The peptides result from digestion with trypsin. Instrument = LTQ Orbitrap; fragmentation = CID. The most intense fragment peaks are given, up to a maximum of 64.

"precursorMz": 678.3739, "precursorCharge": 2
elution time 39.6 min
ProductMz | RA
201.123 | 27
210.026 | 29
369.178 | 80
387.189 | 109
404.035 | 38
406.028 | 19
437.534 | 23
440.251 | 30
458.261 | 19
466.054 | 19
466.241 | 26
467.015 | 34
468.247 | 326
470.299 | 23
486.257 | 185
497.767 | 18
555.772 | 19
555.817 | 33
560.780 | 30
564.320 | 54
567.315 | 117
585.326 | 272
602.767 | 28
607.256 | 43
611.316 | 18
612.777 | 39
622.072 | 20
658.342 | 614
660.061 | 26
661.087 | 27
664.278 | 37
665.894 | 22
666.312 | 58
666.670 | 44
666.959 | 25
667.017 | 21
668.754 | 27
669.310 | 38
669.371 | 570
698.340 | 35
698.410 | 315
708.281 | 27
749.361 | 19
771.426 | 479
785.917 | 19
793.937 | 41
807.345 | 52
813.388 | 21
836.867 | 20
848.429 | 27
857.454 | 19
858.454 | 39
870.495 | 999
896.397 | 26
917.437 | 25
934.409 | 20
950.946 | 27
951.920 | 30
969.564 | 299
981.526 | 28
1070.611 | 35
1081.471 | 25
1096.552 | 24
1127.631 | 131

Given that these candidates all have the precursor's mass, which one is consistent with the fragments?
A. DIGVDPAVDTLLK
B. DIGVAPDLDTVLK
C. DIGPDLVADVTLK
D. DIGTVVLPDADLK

Option D: DIGTVVLPDADLK. Looking at matched b and y ions, we get 4 for A, 4 for B, 4 for C and 13 for D.

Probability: 99%
Marked peaks:
870.50  y8
658.34  y6
669.37  precursor-H2O 2+
771.43  y7
468.25  b5-H2O
698.41  b7
969.56  y9
585.33  b6
486.26  b5
1127.63  y11
567.32  b6-H2O
387.19  b4
369.18  b4-H2O
564.32  y11 2+
1070.61  y10
981.53  b10
201.12  a2
1096.55  b11
458.26  a5